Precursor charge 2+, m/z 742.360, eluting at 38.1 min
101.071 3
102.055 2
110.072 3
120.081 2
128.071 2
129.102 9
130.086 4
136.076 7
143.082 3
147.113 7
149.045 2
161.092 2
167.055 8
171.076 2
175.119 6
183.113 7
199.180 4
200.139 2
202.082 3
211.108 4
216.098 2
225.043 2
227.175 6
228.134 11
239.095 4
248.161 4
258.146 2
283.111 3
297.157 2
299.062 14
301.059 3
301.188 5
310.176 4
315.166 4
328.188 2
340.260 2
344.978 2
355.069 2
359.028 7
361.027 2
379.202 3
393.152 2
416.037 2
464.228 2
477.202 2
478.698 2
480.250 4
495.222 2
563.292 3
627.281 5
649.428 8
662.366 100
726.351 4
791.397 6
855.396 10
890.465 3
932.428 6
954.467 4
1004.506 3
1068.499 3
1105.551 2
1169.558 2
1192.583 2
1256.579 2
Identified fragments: 147.113 [y1 +K], 248.161 [y2 +T], 379.202 [y3 +M], 480.250 [y4 +T], 627.281 [y5 +M[Oxidation]], 726.351 [y6 +V], 855.396 [y7 +E], 954.467 [y8 +V], 1068.499 [y9 +N], 1169.558 [y10 +T], 1256.579 [y11 +S], 228.134 [b2 +LN], 315.166 [b3 +S], 129.102 [y1-H2O], 130.086 [y1-NH3], 791.397 [y7-CH4SO], 890.465 [y8-CH4SO], 1004.506 [y9-CH4SO], 1105.551 [y10-CH4SO], 1192.583 [y11-CH4SO], 211.108 [b2-NH3], 297.157 [b3-H2O], 200.139 [a2], 310.176 [internal-VEV-H2O], 328.188 [internal-VEV], 477.202 [internal-EVM[Oxidation]T], 102.055 [imm(E)]
Assignment: LNSTNVEVM[Oxidation]TMTK
Conf.: 99%
Competing matches: none close
Molecular formula: C60H106N16O23S2
Calculated mass: 1482.7058 Da
Bonds covered: 11 of 12
Protein: Proteasome subunit alpha type-5 (Prosalpha5, Q95083)
Protein positions: 212-224
Measured neutral mass: 1482.705 Da
Order not fixed by the main ion series: L1-N2

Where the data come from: This sample is of Drosophila melanogaster origin. Enzymatic digestion was performed using trypsin. Spectra were recorded on Q Exactive using HCD fragmentation.